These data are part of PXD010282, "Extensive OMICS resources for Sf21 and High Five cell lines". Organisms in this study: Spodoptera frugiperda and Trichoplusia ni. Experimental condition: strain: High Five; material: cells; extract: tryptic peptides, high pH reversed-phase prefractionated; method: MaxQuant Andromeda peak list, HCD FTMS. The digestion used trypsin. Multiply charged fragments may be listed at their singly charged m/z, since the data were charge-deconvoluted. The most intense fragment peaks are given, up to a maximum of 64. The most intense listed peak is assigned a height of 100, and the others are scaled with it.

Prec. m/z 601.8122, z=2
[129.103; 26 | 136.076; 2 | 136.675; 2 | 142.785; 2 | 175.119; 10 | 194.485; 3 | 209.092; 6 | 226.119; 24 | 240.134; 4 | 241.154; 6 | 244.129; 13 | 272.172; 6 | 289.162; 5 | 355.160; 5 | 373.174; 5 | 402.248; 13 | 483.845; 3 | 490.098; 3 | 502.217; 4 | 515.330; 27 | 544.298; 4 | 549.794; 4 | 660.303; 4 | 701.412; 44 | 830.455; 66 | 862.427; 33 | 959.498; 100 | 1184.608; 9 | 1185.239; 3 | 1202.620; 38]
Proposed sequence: DKEEWLINR
Confidence: almost certain, 99%
Chemical formula: C53H83N15O17
Calculated monoisotopic mass: 1201.6091 Da
Intensity explained: 75%
Neutral mass: 1201.610 Da
Order not fixed by the main ion series: none
Fragment ions:
y1: 175.119
b2-18: 226.119
b2: 244.129
y2: 289.162
b3-18: 355.160
b3: 373.174
y3: 402.248
b4: 502.217
y4: 515.330
y8(2+): 544.298
y5: 701.412
y6: 830.455
y7: 959.498
precursor: 1202.620